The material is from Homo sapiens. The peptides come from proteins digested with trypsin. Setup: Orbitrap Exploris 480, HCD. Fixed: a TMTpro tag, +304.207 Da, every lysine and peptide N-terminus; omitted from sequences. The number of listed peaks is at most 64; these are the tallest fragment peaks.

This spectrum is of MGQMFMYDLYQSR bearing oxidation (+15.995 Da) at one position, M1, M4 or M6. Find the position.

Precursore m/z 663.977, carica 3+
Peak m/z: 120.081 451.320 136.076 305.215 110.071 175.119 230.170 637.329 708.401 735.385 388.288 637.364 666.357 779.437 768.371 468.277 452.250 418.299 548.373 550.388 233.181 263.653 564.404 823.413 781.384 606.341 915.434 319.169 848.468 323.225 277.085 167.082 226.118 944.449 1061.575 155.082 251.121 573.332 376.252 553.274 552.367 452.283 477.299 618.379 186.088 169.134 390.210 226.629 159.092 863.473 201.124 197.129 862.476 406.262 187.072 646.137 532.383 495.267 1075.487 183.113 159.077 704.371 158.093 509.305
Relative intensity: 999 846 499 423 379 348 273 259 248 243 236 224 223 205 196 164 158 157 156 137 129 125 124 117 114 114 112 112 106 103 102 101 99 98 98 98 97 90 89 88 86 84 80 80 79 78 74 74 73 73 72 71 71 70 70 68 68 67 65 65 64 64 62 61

It is on M1, making the peptide M(+15.99)GQMFMYDLYQSR. b1+ at 452.250 and b3+ at 637.329 can be matched with the modification on M1, but not with it on M4. Supporting ion data: b1+ at 452.250, b3+ at 637.329 and b4+ at 768.371. Fit: M1, not M6.

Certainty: 99%
Fragment annotation: y1+ = 175.119; y3+ = 390.210; y4+ = 553.274; y5+ = 666.357; y6+ = 781.384; y7+ = 944.449; y8+ = 1075.487; b1+ = 452.250; b3+ = 637.329; b4+ = 768.371; b5+ = 915.434; y1-NH3+ = 158.093; b3-CH4SO+ = 573.332; b4-CH4SO+ = 704.371; immonium F = 120.081; immonium Y = 136.076; cleaved tag = 305.215